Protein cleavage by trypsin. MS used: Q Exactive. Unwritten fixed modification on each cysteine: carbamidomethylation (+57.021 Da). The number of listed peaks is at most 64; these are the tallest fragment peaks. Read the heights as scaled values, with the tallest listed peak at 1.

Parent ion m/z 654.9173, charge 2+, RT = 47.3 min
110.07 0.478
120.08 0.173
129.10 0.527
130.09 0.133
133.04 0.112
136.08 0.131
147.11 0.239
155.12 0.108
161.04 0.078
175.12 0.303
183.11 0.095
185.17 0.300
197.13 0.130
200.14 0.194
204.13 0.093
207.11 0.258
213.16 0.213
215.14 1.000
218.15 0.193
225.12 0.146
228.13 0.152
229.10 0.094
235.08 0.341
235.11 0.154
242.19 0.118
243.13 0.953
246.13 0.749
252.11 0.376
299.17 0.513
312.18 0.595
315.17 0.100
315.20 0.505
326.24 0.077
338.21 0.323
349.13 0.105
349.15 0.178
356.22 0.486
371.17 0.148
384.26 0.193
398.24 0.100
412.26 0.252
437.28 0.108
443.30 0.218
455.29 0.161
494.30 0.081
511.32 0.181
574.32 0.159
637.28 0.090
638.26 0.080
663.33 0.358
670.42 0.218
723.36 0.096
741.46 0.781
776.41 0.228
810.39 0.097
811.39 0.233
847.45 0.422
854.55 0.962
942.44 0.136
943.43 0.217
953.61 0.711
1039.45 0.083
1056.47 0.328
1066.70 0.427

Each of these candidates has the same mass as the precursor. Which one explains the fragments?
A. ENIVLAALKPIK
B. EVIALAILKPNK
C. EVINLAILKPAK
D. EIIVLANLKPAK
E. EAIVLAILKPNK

Answer: D

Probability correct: 99%
Ion assignments:
215.14,a_2
854.55,y_8
243.13,b_2
741.46,y_7
953.61,y_9
129.10,y_1-H2O
299.17,internal LAN
315.20,y_3
356.22,b_3
1066.70,y_10
338.21,b_3-H2O
185.17,internal IV-CO
412.26,internal LANL
147.11,y_1
443.30,y_4
670.42,y_6
213.16,internal IV
200.14,y_2-H2O
218.15,y_2
455.29,b_4
228.13,internal NL
225.12,b_2-H2O
130.09,y_1-NH3
242.19,internal LK
437.28,b_4-H2O
398.24,internal VLAN
326.24,internal IIV
Probably mixed in: SFNIAIGTTAEGK (2+), giving y_2 204.13, b_2 235.11, b_3 349.15, y_7 663.33, y_8 776.41, y_9 847.45